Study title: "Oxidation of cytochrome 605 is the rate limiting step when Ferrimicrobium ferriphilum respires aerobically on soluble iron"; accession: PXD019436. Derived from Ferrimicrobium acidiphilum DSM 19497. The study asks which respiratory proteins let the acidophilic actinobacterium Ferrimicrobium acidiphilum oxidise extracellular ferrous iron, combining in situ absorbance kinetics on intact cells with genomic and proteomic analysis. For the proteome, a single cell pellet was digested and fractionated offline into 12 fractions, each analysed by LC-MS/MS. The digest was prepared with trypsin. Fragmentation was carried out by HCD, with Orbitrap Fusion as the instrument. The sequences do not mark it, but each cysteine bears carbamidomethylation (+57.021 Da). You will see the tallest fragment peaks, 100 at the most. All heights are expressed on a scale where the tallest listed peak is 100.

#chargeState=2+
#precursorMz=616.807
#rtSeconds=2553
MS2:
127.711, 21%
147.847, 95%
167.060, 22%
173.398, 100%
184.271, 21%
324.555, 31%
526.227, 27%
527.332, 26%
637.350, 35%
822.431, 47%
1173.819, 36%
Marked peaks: [(637.350, "y4"), (822.431, "y6 +NA")]
Putative IDs:
* (pyro)-QDALNAWIYR, tentative